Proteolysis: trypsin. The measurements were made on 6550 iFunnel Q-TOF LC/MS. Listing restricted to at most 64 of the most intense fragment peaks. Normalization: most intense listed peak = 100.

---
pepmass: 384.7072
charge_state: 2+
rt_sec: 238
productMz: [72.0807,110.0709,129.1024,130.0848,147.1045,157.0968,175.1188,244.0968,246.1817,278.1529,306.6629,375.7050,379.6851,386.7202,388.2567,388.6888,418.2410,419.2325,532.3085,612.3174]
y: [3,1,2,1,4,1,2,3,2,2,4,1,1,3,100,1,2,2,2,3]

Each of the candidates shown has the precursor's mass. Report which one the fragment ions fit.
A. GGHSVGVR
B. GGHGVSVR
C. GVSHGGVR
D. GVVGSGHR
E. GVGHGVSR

Answer: E, GVGHGVSR. Series b and y, matched ions: 1 for A, 1 for B, 4 for C, 4 for D and 6 for E.

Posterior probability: 99%
What each peak is:
72.0807,immonium V
110.0709,immonium H
129.1024,a2
157.0968,b2
175.1188,y1
278.1529,y5^2+
306.6629,y6^2+
375.7050,precursor-18^2+
418.2410,y4
612.3174,y6